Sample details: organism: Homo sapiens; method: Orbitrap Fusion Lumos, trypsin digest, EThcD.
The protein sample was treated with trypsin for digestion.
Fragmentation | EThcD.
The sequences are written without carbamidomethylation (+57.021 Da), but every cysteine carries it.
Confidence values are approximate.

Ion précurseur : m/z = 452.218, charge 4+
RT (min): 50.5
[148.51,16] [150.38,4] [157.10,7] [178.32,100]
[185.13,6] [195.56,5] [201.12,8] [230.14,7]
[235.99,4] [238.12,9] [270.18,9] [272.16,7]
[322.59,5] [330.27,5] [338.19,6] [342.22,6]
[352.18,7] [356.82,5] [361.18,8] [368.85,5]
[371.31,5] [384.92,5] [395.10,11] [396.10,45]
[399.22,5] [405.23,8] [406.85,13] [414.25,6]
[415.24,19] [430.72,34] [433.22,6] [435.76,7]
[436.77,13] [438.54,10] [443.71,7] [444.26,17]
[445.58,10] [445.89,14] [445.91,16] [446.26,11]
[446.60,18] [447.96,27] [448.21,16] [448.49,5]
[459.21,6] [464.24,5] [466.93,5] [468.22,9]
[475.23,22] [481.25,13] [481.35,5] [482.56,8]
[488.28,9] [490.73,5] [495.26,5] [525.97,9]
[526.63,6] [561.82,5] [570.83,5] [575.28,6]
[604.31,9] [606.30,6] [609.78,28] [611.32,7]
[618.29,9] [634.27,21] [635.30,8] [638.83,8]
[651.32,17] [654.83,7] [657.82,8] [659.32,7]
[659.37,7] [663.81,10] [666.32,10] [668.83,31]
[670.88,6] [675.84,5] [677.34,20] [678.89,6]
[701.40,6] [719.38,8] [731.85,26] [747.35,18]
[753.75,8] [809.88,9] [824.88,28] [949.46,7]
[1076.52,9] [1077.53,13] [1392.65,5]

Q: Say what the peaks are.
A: {"y3 +DAR": 361.18, "y4 +N": 475.23, "y4++": 238.12, "y11+++": 448.21, "z2 +AR": 230.14, "z4 +ND": 459.21, "z6 +SL": 659.32, "z11++": 663.81, "b11++": 609.78, "b11+++": 406.85, "b12++ +L": 666.32, "b13+++ +N": 482.56, "c5": 481.25, "c8++ +MHW": 468.22, "c11++ +NVS": 618.29, "c13++ +LN": 731.85, "c15++ +DA": 824.88, "parent-NH3++++": 447.96}

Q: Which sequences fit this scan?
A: ATGPHMHWNVSLNDAR, confident

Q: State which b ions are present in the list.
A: b11, b12 and b13.

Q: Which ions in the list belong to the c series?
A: c5, c8, c11, c13 and c15.

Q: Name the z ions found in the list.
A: z2, z4, z6 and z11.

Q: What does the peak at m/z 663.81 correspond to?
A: m/z 663.81 represents z11++, namely the last 11 residues (MHWNVSLNDAR), charge 2+.